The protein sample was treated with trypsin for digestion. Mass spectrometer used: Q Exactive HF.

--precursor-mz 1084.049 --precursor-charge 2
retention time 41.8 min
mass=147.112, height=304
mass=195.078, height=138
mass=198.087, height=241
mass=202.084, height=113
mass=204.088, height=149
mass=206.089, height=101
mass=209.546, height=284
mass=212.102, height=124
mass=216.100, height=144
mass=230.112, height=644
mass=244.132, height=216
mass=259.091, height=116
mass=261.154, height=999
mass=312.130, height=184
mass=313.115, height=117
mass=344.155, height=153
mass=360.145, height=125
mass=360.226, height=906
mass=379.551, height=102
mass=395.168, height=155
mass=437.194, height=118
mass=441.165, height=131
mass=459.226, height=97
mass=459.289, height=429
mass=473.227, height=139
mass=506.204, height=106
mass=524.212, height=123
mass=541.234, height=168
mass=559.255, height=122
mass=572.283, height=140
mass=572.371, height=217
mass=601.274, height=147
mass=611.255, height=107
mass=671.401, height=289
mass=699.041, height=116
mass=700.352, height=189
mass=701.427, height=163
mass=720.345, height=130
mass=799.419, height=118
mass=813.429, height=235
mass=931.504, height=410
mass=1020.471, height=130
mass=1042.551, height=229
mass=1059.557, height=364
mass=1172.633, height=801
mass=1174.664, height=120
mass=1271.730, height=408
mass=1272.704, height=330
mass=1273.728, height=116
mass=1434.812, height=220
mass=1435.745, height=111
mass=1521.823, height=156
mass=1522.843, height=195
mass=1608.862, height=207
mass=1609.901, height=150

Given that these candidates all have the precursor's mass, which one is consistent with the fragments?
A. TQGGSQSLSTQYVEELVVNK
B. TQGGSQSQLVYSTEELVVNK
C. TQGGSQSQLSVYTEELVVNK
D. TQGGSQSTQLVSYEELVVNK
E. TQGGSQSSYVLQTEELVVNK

Answer: E

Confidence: confident
Fragment assignments:
- 147.112: y1
- 212.102: b2-18
- 230.112: b2
- 244.132: y2-17
- 259.091: int. EE
- 261.154: y2
- 344.155: b4
- 360.226: y3
- 459.289: y4
- 541.234: b6-18
- 559.255: b6
- 572.371: y5
- 701.427: y6
- 813.429: y7-17
- 931.504: y8
- 1042.551: y9-17
- 1059.557: y9
- 1172.633: y10
- 1271.730: y11
- 1434.812: y12
- 1521.823: y13
- 1608.862: y14